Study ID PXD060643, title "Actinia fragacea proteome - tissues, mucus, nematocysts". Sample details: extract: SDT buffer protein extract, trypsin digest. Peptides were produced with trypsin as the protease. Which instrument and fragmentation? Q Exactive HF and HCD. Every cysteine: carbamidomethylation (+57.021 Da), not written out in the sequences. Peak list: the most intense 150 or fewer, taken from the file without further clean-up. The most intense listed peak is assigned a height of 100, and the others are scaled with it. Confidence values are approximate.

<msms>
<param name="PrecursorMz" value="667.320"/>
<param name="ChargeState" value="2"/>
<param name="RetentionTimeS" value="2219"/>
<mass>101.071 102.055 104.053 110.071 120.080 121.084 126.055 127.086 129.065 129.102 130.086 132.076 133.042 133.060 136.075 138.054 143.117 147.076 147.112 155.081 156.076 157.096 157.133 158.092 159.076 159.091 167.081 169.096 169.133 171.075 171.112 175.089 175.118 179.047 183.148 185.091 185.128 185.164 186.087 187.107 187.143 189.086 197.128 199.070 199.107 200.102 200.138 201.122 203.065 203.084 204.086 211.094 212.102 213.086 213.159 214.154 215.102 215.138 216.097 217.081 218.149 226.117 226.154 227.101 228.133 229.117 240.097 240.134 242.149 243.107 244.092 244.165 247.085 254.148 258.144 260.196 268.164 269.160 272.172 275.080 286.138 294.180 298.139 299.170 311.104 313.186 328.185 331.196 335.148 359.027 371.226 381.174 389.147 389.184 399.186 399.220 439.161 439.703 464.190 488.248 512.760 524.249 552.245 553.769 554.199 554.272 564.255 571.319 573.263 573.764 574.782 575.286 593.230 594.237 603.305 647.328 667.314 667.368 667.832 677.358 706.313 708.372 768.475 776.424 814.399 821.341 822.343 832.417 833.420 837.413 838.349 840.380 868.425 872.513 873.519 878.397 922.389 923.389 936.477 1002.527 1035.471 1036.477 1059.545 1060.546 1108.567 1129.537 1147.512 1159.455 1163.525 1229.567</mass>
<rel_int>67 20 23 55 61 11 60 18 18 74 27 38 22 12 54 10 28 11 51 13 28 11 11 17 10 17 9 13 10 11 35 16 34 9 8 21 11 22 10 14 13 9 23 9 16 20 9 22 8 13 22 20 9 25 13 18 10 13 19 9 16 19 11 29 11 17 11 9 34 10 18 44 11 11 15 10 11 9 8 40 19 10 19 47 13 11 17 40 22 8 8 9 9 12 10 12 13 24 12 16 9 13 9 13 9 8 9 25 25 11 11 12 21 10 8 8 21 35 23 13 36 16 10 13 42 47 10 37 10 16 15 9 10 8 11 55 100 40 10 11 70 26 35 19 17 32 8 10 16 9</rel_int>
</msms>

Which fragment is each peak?
101.071 Imm-Q, 102.055 Imm-E, 133.042 Imm-C(cam), 143.117 a_2, 158.092 y_1-NH3, 171.112 b_2, 175.118 y_1, 299.170 b_3, 313.186 int AQL, 335.148 y_2, 464.190 y_3, 573.263 y_9-H2O++, 573.764 y_9-H2O++ isotope, 593.230 y_4, 594.237 y_4 isotope, 706.313 y_5, 821.341 y_6, 822.343 y_6 isotope, 922.389 y_7, 923.389 y_7 isotope, 1035.471 y_8, 1036.477 y_8 isotope, 1163.525 y_9

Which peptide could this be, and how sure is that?
* VAQLTDLEECR, 0.99

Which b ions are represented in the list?
b2 and b3.